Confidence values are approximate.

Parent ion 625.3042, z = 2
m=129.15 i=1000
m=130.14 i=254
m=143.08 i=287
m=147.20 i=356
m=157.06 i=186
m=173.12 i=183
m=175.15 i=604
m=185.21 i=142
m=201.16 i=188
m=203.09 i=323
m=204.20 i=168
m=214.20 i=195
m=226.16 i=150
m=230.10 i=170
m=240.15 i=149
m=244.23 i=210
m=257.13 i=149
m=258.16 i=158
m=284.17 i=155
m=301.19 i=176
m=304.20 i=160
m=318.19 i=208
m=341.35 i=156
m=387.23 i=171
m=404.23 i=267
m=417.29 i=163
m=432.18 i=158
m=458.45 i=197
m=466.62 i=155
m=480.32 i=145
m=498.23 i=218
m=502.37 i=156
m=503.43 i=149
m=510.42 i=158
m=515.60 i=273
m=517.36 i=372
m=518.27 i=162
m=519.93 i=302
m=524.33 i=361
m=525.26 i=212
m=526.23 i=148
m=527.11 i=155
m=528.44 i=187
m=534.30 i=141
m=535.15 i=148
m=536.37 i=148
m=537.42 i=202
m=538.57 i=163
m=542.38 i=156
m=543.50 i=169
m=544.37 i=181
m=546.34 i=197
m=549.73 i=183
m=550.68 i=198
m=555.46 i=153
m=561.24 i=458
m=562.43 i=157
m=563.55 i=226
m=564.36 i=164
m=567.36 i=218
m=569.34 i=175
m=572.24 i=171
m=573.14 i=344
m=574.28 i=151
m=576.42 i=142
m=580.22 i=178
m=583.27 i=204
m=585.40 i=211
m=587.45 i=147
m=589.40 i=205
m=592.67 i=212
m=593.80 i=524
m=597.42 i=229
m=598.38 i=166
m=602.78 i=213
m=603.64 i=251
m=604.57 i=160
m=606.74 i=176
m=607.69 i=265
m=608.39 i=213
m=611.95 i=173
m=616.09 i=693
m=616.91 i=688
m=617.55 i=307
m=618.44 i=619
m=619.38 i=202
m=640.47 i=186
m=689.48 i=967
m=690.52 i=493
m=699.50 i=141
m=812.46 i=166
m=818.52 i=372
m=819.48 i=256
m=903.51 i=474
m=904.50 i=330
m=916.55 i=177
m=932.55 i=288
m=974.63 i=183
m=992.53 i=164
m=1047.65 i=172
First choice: SDDNEATLTKR
Assignment confidence: 0.99
Formula: C49H84N16O22
Calculated mass: 1248.5946 Da
Intensity explained: 29%
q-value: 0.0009
Protein match: Adenylate kinase (A0A913Y9L5)
Residues: 200-210
Taxon: Exaiptasia diaphana
Measured neutral mass: 1248.594 Da
Marked peaks:
  175.15 y1 or a2
  203.09 b2
  318.19 b3
  387.23 y3-NH3
  404.23 y3 or a4
  432.18 b4
  517.36 y4
  518.27 y4 iso1
  524.33 y9^2+
  561.24 b5
  562.43 b5 iso1
  616.09 precursor-H2O^2+
  618.44 y5
  619.38 y5 iso1
  689.48 y6
  690.52 y6 iso1
  818.52 y7
  932.55 y8
  1047.65 y9

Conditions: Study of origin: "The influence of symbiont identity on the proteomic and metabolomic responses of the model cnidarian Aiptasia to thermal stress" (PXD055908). The sample comes from Exaiptasia diaphana. Recorded for this sample: material: host tissue fraction (symbionts removed). Cleavage enzyme: trypsin. Acquisition: HCD on Orbitrap Fusion Lumos. Low-resolution MS/MS; allow 0.5 m/z on fragment masses.